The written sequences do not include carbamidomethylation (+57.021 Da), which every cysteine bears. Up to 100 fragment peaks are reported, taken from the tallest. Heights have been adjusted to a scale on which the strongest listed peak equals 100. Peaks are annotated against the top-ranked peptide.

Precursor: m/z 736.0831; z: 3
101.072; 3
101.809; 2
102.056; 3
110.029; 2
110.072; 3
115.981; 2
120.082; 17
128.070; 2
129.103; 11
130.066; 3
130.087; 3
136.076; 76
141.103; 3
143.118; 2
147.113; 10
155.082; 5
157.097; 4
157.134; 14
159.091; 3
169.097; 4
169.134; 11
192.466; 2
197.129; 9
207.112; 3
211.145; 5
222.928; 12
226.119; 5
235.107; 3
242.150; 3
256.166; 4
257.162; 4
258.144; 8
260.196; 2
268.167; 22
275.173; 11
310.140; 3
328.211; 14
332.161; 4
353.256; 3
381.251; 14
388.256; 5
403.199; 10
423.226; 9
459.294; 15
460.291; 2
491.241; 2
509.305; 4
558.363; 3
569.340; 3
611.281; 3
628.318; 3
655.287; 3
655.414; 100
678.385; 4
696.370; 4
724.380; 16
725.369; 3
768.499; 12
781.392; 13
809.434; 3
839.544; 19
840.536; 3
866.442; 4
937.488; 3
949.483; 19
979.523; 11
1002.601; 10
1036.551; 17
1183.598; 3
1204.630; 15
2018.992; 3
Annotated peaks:
147.11  y1 +K
275.17  y2 +Q
388.26  y3 +L
459.29  y4 +A
558.36  y5 +V
655.41  y6 +P
328.21  y6 2+
768.50  y7 +I
839.54  y8 +A
1002.60  y9 +Y
157.10  b2 +VG
256.17  b3 +V
678.39  b7
866.44  b9 +MG
979.52  b10 +I
1036.55  b11 +G
1204.63  b13 +PA
130.09  y1-NH3
257.16  y2-H2O
258.14  y2-NH3
129.10  a2
141.10  int. PA-CO
155.08  int. GP
169.10  int. PA
169.13  int. VP-CO
197.13  int. VP
207.11  int. AY-CO
211.15  int. IP
226.12  int. GPA
235.11  int. AY
242.15  int. LQ
268.17  int. IGP
310.14  int. PPD
332.16  int. PAY
381.25  int. AIPV
403.20  int. PAYA
423.23  int. PPDI
101.07  immonium Q
136.08  immonium Y
Suggested sequence: VGVPPDIMGIGPAYAIPVALQK
Probability correct: 99%
Chemical formula: C103H168N24O27S
Share of listed intensity explained: 74%
Bonds covered: 15 of 21
Source protein: 3-ketoacyl-CoA thiolase, peroxisomal (ACAA1, P09110)
Location: 310-331
Organism: Homo sapiens
Neutral mass: 2205.227 Da
Order taken from the database: V1-G2, P4-I7, M8-G9, P12-A13

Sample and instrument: The sample originates from Homo sapiens. Experimental condition: material: liver tissue; method: LC-MS/MS, Q Exactive HF. Fragmented by HCD.